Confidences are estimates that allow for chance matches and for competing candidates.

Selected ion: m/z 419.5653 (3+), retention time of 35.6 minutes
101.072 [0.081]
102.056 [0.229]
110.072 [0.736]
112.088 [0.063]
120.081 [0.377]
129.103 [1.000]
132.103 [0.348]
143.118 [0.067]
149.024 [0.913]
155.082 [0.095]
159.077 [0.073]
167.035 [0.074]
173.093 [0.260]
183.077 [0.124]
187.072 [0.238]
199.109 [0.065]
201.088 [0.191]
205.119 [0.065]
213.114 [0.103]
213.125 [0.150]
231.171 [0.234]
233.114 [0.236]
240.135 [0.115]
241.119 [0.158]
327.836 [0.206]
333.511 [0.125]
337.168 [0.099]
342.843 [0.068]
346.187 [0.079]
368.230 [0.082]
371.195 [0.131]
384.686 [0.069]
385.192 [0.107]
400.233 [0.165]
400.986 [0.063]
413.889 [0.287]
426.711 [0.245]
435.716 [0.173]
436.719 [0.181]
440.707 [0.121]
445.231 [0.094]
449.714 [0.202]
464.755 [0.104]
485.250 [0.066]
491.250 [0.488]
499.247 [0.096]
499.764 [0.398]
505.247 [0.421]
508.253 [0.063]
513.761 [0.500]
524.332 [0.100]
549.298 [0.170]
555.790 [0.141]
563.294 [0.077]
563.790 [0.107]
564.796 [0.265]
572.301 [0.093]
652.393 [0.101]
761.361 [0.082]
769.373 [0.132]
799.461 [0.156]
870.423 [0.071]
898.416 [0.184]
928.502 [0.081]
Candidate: KEAEFQRHVL
Assignment confidence: confident, 99%
Modified residues: none
Molecular formula: C56H89N17O16
Backbone bonds with an ion: 8 of 9
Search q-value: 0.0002
Source protein: Treslin (TICRR, Q7Z2Z1)
Residues: 425-434
Taxon: Homo sapiens
Observed mass: 1255.674 Da
Order taken from the database: E2-A3
Labelled peaks:
101.072	immonium Q
102.056	immonium E
110.072	immonium H
112.088	immonium R-NH3
120.081	immonium F
132.103	y1
231.171	y2
240.135	b2-H2O
241.119	b2-NH3
368.230	y3
400.233	y6^2
413.889	precursor-NH3^3
436.719	b7-NH3^2
445.231	b7^2
464.755	y7^2
505.247	b8-NH3^2
513.761	b8^2
524.332	y4
555.790	y9-H2O^2
563.294	b9^2
564.796	y9^2
652.393	y5
799.461	y6
928.502	y7

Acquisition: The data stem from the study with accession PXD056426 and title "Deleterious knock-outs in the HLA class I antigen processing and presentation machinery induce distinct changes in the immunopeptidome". The analysed material came from Homo sapiens. Sample details: strain: HAP1; material: cultured cells; extract: HLA class I immunopeptides (W6/32 immunoprecipitation). Protease digestion: not performed. Measured on Q Exactive HF (HCD).